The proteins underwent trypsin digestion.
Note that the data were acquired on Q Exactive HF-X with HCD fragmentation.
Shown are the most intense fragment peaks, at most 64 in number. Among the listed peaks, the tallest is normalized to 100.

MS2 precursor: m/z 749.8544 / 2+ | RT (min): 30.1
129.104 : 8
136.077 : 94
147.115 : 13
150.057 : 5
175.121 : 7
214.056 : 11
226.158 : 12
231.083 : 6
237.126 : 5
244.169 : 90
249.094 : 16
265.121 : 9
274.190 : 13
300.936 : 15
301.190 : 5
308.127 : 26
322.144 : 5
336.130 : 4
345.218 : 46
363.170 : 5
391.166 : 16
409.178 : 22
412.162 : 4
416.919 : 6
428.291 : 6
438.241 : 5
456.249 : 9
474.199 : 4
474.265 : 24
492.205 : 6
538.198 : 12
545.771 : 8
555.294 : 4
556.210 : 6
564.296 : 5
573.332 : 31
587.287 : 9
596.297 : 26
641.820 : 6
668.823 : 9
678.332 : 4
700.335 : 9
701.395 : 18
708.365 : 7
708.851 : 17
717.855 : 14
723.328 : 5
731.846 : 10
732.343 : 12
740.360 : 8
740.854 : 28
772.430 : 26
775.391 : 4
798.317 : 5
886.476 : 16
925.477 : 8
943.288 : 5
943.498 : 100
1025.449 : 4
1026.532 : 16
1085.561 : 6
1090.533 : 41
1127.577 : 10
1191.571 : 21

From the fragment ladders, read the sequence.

The precursor m/z of 749.8544 at charge 2+ translates to a neutral mass of 1497.694 Da.

y ladder as read from the C-terminus, with water plus a proton (19.018) as the base:
y1 147.115: +128.097 = K
y2 244.169: +97.054 = P
y3 345.218: +101.049 = T
y4 474.265: +129.047 = E
y5 573.332: +99.067 = V
y6 701.395: +128.063 = Q
y7 772.430: +71.035 = A
y8 886.476: +114.046 = N
y9 943.498: +57.022 = G
y10 1090.533: +147.035 = M(+15.99)
What is left from the last y ion to MH+: 408.17 = a gap, left open

b ions, from the N-terminus, starting at a proton (1.007):
b? 308.127: +307.120 = a gap, left open
b? 409.178: +101.051 = T
b? 556.210: +147.032 = M(+15.99)
b? 798.317: +242.107 = possibly E + L/I, or N + Q (order not shown)
b? 1025.449: +227.132 = possibly A + R, or L/I + N, or Q + V (order not shown)

The steps fix {307.120}TM[Oxidation]GNAQVETPK, where a mass stands for residues that they leave open.

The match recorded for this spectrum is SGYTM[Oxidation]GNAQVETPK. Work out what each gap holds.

307.120 Da is SGY, whose residues add up to 307.117.
The peptide's calculated mass is 1497.677 Da.

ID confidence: 99%
Interpreted peaks: y1+ 147.115, y2+ 244.169, y3+ 345.218, y4+ 474.265, y5+ 573.332, y6+ 701.395, y7+ 772.430, y8+ 886.476, y9+ 943.498, y10+ 1090.533, y10++ 545.771, y11++ 596.297, b3+ 308.127, b4+ 409.178, b5+ 556.210, b8+ 798.317, b10+ 1025.449, y1-H2O+ 129.104, y2-H2O+ 226.158, y4-H2O+ 456.249, y9-H2O+ 925.477, y10-CH4SO+ 1026.532, y11-CH4SO+ 1127.577, y11-CH4SO++ 564.296, y11-H2O++ 587.287, y12-H2O++ 668.823, b4-H2O+ 391.166, b5-H2O+ 538.198, prec-CH4SO++ 717.855, prec-H2O++ 740.854, internal TM[Oxidation]-H2O 231.083, internal YT-CO 237.126, internal TM[Oxidation] 249.094, internal YT 265.121, internal GYT 322.144, internal YTM[Oxidation] 412.162, imm Y 136.077